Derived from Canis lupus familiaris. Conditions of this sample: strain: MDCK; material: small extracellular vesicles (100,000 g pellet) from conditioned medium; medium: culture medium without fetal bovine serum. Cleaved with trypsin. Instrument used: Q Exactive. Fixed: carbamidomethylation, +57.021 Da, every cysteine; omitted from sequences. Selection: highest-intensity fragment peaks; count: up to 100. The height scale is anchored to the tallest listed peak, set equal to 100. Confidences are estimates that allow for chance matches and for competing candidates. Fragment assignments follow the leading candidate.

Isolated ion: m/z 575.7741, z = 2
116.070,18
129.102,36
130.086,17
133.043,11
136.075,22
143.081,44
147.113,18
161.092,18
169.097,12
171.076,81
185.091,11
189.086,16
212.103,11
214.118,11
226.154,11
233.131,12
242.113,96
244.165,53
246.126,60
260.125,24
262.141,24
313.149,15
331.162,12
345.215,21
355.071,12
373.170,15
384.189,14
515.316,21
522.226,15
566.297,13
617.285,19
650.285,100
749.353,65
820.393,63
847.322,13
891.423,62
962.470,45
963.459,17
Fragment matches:
ion	m/z
y1-H2O	129.102
y1-NH3	130.086
internal-AA	143.081
y1	147.113
a2	161.092
b2-H2O	171.076
b2	189.086
internal-AAA	214.118
b3-H2O	242.113
b3	260.125
y2	262.141
b4-H2O	313.149
b4	331.162
y3-H2O	373.170
b5-H2O	384.189
y4	522.226
y6	650.285
y7	749.353
y8	820.393
y9	891.423
y10	962.470
Sequence: STAAAVGAMEDK 0.99
Modifications: none | Formula: C46H79N13O19S | Share of listed intensity explained: 70% | Species: Canis lupus | Order not fixed by the main ion series: S1-T2, G7-A8, M9-E10